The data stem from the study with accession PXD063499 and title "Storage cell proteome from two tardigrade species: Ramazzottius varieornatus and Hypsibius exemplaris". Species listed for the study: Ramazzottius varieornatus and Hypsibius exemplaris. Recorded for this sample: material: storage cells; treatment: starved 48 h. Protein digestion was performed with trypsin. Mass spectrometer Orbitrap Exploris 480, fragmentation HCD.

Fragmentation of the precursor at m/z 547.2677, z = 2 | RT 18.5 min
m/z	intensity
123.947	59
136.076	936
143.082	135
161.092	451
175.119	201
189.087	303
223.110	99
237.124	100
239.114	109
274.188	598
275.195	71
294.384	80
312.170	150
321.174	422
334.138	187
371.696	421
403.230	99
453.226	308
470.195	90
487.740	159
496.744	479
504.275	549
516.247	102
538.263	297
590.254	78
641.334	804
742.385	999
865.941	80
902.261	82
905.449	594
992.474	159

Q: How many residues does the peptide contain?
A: Length: 9 residues.

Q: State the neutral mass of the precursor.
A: Taking the proton mass 1.00728 off the m/z and then multiplying by 2 gives 1092.521 Da.

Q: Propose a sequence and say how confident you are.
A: TSYTHTEVR (0.99)

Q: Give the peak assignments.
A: y1 (175.119), y2 (274.188), y3 (403.230), y4 (504.275), y5 (641.334), y5 2+ (321.174), y6 (742.385), y6 2+ (371.696), y7 (905.449), y7 2+ (453.226), y8 (992.474), y8 2+ (496.744), b2 (189.087), b5 (590.254), y5-H2O 2+ (312.170), y8-H2O 2+ (487.740), b3-H2O (334.138), a2 (161.092), precursor-H2O 2+ (538.263), int(TH) (239.114), Y immonium (136.076)

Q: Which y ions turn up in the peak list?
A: y1, y2, y3, y4, y5, y6, y7 and y8.